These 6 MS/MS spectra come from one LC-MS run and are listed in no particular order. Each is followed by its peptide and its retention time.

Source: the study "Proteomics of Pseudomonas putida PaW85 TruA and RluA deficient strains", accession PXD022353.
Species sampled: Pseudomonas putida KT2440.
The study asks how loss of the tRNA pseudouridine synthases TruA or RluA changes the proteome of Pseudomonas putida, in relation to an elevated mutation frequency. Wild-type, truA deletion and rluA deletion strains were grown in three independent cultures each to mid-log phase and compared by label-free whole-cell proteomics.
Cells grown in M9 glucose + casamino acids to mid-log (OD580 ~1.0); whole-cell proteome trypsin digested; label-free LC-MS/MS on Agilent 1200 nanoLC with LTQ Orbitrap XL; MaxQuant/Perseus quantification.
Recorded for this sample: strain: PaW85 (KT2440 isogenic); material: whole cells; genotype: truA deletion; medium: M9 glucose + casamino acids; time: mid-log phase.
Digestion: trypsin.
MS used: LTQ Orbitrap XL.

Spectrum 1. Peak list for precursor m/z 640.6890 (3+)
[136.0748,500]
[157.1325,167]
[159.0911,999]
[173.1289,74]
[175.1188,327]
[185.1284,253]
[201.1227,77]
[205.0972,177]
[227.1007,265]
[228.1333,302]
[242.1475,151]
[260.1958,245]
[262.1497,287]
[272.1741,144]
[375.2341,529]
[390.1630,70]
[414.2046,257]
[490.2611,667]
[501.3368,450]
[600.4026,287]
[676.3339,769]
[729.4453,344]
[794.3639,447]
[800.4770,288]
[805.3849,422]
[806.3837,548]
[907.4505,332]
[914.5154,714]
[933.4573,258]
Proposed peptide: FGVTPEYLVNAEVLQIK
Posterior probability: 99%
Labelled peaks:
136.0748 → Imm-Y
205.0972 → b2
260.1958 → y2
390.1630 → int PEY
490.2611 → int YLVN
501.3368 → y4
600.4026 → y5
729.4453 → y6
794.3639 → b7
800.4770 → y7
907.4505 → b8
914.5154 → y8
RT (min): 220.9

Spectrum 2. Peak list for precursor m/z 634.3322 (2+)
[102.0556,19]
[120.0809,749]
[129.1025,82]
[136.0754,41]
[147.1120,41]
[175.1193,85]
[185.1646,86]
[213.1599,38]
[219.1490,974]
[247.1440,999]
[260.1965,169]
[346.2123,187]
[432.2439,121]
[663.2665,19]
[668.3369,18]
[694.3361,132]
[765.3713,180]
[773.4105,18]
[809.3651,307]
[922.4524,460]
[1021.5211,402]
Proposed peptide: VFVLDFDGDIK
Posterior probability: 99%
Labelled peaks:
120.0809 → Imm-F
129.1025 → y1-18
147.1120 → y1
185.1646 → int VL-28
213.1599 → int VL
219.1490 → a2
247.1440 → b2
260.1965 → y2
346.2123 → b3
432.2439 → y4
694.3361 → y6
809.3651 → y7
922.4524 → y8
1021.5211 → y9
RT (min): 193.9

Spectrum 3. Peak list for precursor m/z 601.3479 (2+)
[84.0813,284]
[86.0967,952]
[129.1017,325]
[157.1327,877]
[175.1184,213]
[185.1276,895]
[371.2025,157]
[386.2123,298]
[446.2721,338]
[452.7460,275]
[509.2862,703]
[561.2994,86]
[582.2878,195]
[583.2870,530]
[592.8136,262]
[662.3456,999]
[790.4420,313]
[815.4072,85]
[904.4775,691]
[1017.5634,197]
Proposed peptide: ALLNKTDLSAR
Posterior probability: 99%
Labelled peaks:
84.0813 → Imm-K-17
86.0967 → Imm-L/I
157.1327 → a2
175.1184 → y1
185.1276 → b2
446.2721 → y4
452.7460 → y8^2
509.2862 → y9^2
561.2994 → y5
662.3456 → y6
790.4420 → y7
904.4775 → y8
1017.5634 → y9
RT (min): 77.3

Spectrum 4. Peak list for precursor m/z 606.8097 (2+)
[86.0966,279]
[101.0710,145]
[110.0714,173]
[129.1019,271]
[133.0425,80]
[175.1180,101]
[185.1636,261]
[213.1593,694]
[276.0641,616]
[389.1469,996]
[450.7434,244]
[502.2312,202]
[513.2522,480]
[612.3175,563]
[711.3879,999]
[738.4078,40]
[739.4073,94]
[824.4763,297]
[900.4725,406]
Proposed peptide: C(cam)DLIVVGSHGR
Posterior probability: 99%
Labelled peaks:
86.0966 → Imm-L/I
110.0714 → Imm-H
133.0425 → a1
175.1180 → y1
185.1636 → int IV-28
213.1593 → int IV
276.0641 → b2
389.1469 → b3
502.2312 → b4
513.2522 → y5
612.3175 → y6
711.3879 → y7
824.4763 → y8
RT (min): 80.4

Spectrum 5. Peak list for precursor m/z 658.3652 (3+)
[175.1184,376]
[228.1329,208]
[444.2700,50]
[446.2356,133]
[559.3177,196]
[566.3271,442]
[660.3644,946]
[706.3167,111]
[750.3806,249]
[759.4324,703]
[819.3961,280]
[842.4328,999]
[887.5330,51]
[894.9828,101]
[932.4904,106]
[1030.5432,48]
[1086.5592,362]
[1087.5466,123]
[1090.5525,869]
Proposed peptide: LADGTRLDPFKVTLVGDR
Posterior probability: 90%
Labelled peaks:
175.1184 → y1
444.2700 → y8^2
446.2356 → y4
559.3177 → y5
566.3271 → y10^2
660.3644 → y6
759.4324 → y7
842.4328 → b8
887.5330 → y8
894.9828 → y16^2
1086.5592 → b10
RT (min): 155.3

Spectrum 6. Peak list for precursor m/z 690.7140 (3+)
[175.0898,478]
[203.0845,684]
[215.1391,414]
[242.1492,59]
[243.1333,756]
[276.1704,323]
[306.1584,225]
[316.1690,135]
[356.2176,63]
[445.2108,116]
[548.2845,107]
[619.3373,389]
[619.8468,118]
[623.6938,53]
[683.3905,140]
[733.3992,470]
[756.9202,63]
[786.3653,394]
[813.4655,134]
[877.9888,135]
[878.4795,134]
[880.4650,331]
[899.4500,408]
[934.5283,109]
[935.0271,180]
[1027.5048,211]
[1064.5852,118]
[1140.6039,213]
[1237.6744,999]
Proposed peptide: MALELFKPFIFGKLEMR
Posterior probability: 99%
Labelled peaks:
175.0898 → a2
203.0845 → b2
215.1391 → int LE-28
243.1333 → int LE
276.1704 → int FK
306.1584 → y2
316.1690 → b3
356.2176 → int LEL
445.2108 → b4
548.2845 → y4
619.3373 → y10^2
683.3905 → y11^2
733.3992 → y6
756.9202 → y12^2
813.4655 → y13^2
877.9888 → y14^2
880.4650 → y7
934.5283 → y15^2
935.0271 → y15^2 isotope
1237.6744 → y10
RT (min): 231.9